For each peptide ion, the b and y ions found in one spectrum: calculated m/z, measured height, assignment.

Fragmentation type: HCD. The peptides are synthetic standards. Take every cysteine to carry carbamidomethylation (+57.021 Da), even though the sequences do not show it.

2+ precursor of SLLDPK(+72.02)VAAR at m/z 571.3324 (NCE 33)
175.119,"0.098" (y_1)
201.123,"0.383" (b_2)
246.156,"0.027" (y_2)
308.692,"0.005" (y_5^2)
314.207,"0.034" (b_3)
317.193,"0.053" (y_3)
357.219,"0.408" (y_6^2)
414.732,"0.025" (y_7^2)
416.262,"0.067" (y_4)
429.234,"0.030" (b_4)
526.287,"0.004" (b_5)
616.378,"0.050" (y_5)
713.430,"1.000" (y_6)
726.403,"0.003" (b_6)
828.457,"0.315" (y_7)
941.541,"0.192" (y_8)

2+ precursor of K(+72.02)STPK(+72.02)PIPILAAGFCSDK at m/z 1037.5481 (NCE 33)
147.113,"1.000" (y_1)
288.155,"0.420" (b_2)
389.203,"0.835" (b_3)

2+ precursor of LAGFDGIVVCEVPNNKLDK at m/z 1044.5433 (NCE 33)
147.113,"0.224" (y_1)
185.128,"0.094" (b_2)
242.150,"0.030" (b_3)
262.140,"0.019" (y_2)
389.218,"0.022" (b_4)
1032.518,"0.197" (b_10)
1161.561,"0.239" (b_11)
1260.629,"0.053" (b_12)
1357.682,"1.000" (b_13)